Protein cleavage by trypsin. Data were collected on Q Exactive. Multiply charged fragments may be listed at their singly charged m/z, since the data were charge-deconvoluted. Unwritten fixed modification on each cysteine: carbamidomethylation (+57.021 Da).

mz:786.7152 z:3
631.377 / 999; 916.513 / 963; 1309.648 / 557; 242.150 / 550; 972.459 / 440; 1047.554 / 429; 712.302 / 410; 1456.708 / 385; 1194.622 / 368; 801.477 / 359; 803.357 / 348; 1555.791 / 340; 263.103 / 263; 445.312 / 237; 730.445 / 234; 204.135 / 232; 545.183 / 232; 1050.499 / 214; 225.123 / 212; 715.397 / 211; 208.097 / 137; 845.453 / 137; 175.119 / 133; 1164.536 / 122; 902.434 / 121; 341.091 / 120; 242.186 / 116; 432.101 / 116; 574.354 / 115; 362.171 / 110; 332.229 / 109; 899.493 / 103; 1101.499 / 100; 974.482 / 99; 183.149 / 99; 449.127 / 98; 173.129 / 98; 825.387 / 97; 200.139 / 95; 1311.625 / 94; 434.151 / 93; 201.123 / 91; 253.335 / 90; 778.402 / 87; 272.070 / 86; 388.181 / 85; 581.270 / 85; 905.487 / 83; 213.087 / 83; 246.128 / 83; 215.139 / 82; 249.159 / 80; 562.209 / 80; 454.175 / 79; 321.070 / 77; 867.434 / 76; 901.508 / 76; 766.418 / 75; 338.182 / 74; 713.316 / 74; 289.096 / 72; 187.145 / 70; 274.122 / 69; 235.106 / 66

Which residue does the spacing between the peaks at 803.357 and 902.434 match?
The residue mass of valine (V) is 99.068, which matches the gap of 99.077.

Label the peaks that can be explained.
204.135 = y2 | 225.123 = b2-NH3 | 235.106 = internal-FD-CO | 242.150 = b2 | 242.186 = internal-LK | 246.128 = internal-CI-CO | 263.103 = internal-FD | 274.122 = internal-CI | 289.096 = internal-QC | 321.070 = internal-CC | 332.229 = y3 | 362.171 = internal-VFD | 434.151 = internal-CCI | 445.312 = y4 | 449.127 = internal-QCC | 562.209 = internal-QCCI | 574.354 = y5 | 631.377 = y6 | 730.445 = y7 | 778.402 = y14++ | 801.477 = y8 | 803.357 = b6 | 899.493 = y9-NH3 | 902.434 = b7 | 916.513 = y9 | 1047.554 = y10 | 1050.499 = y18-NH3++ | 1164.536 = b9 | 1194.622 = y11 | 1309.648 = y12 | 1456.708 = y13 | 1555.791 = y14

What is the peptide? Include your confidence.
LQQCCIVFDFMDAVGELKGK - 0.99

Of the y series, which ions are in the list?
y2, y3, y4, y5, y6, y7, y8, y9, y10, y11, y12, y13 and y14.

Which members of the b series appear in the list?
b2, b6, b7 and b9.

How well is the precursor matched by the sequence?
By calculation the m/z is 786.7145, which means an error of +0.8 ppm.

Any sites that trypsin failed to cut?
The sequence shows 1: after K18.